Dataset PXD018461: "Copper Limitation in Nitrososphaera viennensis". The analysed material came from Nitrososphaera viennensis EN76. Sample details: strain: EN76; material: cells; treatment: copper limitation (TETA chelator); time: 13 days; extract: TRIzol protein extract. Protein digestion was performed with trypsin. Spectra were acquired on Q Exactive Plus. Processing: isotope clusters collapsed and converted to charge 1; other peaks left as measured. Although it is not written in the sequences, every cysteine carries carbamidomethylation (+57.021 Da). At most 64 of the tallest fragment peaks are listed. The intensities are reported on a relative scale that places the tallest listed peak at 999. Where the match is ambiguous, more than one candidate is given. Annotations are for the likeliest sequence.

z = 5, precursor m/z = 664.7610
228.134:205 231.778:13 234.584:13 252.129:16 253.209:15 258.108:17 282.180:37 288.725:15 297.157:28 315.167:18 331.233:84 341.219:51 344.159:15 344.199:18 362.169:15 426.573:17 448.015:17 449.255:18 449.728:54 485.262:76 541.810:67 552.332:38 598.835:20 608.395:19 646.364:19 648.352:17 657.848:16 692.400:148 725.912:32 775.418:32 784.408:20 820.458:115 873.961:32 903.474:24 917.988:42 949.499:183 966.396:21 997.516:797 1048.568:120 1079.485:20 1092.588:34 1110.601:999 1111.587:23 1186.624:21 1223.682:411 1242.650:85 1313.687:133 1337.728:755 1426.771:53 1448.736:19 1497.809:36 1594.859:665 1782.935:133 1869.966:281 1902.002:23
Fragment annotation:
1110.601	b_12
997.516	b_11
1337.728	b_14
1594.859	y_16
1223.682	b_13
1869.966	y_19
228.134	internal IN
949.499	y_9
692.400	y_6
1313.687	y_13
1782.935	y_18
1048.568	y_10
820.458	y_8
1242.650	y_12
331.233	y_3
449.728	b_10++
1426.771	y_14
341.219	internal IIN
282.180	internal PAI
1497.809	y_15
1092.588	b_12-H2O
725.912	b_15++
297.157	internal NIS-H2O
903.474	b_19-NH3++
784.408	b_8
315.167	internal NIS
258.108	internal EGA
344.159	internal PYT-H2O
362.169	internal PYT
Best candidate: KNRGDGGVGGVIINISSTPAIAGHVEGAPYTLAK
Estimated confidence: 99%
Alternative assignments: none close
Formula: C145H239N43O46
Precursor mass error: +0.1 ppm
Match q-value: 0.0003
Source protein: 3-oxoacyl-(Acyl-carrier-protein) reductase (fabG1, A0A060HN26)
Protein's organism: Nitrososphaera viennensis
Neutral mass: 3318.769 Da